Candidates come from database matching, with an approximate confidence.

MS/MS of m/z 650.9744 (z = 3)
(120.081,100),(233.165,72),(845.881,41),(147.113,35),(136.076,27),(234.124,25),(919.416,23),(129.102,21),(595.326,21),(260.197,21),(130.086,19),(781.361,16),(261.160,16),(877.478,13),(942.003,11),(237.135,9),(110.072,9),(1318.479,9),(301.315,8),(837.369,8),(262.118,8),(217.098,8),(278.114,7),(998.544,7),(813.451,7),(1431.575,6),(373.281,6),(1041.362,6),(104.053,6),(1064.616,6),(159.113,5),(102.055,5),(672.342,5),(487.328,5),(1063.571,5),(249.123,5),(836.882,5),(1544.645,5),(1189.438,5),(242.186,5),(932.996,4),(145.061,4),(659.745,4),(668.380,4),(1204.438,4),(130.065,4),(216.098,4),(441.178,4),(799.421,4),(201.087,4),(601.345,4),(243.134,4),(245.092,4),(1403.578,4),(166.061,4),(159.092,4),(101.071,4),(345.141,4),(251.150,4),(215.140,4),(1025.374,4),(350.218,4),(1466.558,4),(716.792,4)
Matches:
* LFECDRDQMYYNLLK	99%
Molecular formula: C87H131N21O26S2; Precursor error: -0.1 ppm; Backbone bonds with an ion: 9 of 14; Source protein: Leucine-rich PPR motif-containing protein, mitochondrial (Lrpprc, Q6PB66); Position in protein: 948-962; Precursor neutral mass: 1949.901 Da; Order not fixed by the main ion series: C4-D5, R6-M9
Marked peaks:
y1 147.11
y2 260.20
y3 373.28
y4 487.33
y6 813.45
y10(2+) 672.34
y12(2+) 781.36
y13(2+) 845.88
y14(2+) 919.42
b2 261.16
y1-H2O 129.10
y1-NH3 130.09
y2-H2O 242.19
y13-H2O(2+) 836.88
a2 233.17
int(YN) 278.11
int(YYN) 441.18
imm. Q 101.07
imm. E 102.06
imm. M 104.05
imm. F 120.08
imm. Y 136.08

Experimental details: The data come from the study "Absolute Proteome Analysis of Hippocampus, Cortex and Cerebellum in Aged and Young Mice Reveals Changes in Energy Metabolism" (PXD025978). The sample was taken from Mus musculus. Experimental condition: strain: C57BL/10J; extract: SDS lysate, MED FASP LysC and trypsin digest. Digested with trypsin. The instrument in this experiment was Q Exactive HF; ions were fragmented by HCD.